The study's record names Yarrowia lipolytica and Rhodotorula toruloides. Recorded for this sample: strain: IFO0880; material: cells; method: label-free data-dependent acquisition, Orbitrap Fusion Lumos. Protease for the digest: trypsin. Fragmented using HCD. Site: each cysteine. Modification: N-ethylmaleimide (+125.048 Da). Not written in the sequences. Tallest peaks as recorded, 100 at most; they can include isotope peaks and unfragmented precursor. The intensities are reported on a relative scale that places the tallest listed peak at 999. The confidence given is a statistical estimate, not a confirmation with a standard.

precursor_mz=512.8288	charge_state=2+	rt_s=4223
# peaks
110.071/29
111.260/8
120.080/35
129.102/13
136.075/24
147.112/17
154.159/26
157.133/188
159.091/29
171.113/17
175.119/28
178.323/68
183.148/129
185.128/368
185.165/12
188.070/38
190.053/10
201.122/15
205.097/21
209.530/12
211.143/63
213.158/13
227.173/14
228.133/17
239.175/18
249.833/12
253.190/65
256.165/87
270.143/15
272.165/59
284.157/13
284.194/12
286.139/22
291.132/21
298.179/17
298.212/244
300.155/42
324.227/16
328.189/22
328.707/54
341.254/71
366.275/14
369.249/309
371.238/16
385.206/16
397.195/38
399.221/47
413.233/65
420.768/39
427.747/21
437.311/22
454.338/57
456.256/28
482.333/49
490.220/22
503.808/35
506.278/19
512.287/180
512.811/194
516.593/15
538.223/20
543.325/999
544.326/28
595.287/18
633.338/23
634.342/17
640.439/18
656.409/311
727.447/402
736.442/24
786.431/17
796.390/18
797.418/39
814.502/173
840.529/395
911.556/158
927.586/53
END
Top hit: IALALPASIR - confident
Mods: none
Formula: C47H85N13O12
Precursor error: -1.0 ppm
Backbone bonds with an ion: 5 of 9
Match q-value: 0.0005
Specificity: one end was not made by the enzyme
Order not fixed by the main ion series: I1-A2, P6-I9
Identified fragments: {"157.133": "a2", "175.119": "y1", "183.148": "internal LP-CO", "185.128": "b2", "201.122": "internal SI", "211.143": "internal LP", "256.165": "internal ALA", "272.165": "y5^2", "298.212": "b3", "328.707": "y6^2", "341.254": "a4", "369.249": "b4", "420.768": "y8^2", "454.338": "a5", "482.333": "b5", "543.325": "y5", "544.326": "y5 M+1", "656.409": "y6", "727.447": "y7", "840.529": "y8"}